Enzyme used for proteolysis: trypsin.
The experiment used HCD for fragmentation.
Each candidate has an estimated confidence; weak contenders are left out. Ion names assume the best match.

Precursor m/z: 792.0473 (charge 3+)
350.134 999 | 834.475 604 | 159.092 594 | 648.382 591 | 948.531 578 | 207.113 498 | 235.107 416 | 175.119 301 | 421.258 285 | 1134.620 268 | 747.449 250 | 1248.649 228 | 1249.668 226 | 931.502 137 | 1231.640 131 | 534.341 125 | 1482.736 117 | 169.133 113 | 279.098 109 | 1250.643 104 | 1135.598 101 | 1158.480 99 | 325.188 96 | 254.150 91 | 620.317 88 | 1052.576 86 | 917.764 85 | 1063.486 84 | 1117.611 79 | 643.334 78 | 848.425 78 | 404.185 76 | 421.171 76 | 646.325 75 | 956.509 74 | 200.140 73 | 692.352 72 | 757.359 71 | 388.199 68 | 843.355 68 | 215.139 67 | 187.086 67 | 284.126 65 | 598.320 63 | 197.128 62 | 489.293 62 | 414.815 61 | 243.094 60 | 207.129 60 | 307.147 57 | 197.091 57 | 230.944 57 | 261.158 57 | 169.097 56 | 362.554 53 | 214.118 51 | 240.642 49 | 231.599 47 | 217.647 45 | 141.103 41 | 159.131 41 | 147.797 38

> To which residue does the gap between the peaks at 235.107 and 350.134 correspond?
They sit 115.027 apart, and that matches aspartate (D) (residue mass 115.027).

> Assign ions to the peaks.
y1+ +R 175.119; y3+ +FV 421.258; y4+ +I 534.341; y5+ +N 648.382; y6+ +V 747.449; y7+ +S 834.475; y8+ +N 948.531; y10+ +NW 1248.649; y12+ +SF 1482.736; b2+ +AY 235.107; b3+ +D 350.134; b4+ +A 421.171; y8-NH3+ 931.502; a2+ 207.113; int AP-CO 141.103; int AP 169.097; int PV-CO 169.133; int PV 197.128; int VN 214.118; int PVG 254.150; int IF 261.158; int YD 279.098; int DAP 284.126; int APVG 325.188; immonium W 159.092

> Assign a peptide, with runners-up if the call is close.
  AYDAPVGAM[+15.9949]SFNWNSVNIFVR: 0.99

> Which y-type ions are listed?
y1, y3, y4, y5, y6, y7, y8, y10 and y12.